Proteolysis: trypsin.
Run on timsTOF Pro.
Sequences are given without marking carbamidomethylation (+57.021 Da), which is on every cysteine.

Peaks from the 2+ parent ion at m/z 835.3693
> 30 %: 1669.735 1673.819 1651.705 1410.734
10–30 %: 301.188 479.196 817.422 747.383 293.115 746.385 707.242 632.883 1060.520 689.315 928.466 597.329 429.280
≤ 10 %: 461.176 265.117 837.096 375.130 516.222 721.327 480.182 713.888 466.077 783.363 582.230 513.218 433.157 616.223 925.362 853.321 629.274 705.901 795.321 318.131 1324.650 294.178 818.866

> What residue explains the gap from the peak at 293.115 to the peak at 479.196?
Spacing 186.081 -> tryptophan (W), residue mass 186.079.

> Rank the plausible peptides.
EYWMDQAGEMKPGK
Match confidence: high

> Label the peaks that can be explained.
265.117 a2, 293.115 b2, 301.188 y3, 429.280 y4, 433.157 WMD internal, 461.176 b3-H2O, 479.196 b3, 689.315 y12++, 707.242 b5-H2O, 746.385 y7, 817.422 y8, 853.321 b6, 928.466 y9-NH3, 1060.520 y10, 1669.735 parent

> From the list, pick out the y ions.
y3, y4, y7, y8, y10 and y12.